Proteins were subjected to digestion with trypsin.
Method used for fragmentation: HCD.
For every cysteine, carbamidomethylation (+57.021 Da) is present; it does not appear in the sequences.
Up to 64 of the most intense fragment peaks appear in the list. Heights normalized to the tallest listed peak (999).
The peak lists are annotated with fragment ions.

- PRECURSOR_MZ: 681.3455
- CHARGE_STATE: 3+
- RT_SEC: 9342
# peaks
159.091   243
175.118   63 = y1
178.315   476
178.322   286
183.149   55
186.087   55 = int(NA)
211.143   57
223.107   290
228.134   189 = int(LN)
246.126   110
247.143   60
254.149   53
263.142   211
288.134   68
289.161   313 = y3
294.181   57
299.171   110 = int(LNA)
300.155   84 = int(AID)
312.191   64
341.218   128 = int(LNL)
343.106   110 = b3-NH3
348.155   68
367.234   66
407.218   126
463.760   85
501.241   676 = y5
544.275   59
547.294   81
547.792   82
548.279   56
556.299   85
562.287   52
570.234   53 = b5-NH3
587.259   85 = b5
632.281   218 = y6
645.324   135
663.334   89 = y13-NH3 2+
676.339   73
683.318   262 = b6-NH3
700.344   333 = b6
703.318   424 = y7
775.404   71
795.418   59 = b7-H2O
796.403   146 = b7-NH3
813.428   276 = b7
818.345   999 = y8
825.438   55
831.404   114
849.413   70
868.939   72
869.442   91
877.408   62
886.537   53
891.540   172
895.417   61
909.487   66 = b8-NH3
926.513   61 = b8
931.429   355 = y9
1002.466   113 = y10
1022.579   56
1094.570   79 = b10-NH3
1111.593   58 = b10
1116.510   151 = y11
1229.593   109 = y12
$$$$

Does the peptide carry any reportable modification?
No reportable modification.

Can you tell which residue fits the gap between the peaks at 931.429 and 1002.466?
Observed difference: 71.037. Matching residue: alanine (A). Residue mass: 71.037.

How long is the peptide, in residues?
The peptide has 19 residues.

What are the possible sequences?
QACLNLILNAIDAMPDGGR (99%)

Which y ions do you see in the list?
y1, y3, y5, y6, y7, y8, y9, y10, y11 and y12.

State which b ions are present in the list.
b5, b6, b7, b8 and b10.

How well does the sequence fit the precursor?
The m/z calculates to 681.3434, so the error is +3.0 ppm.

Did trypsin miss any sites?
Count: 0.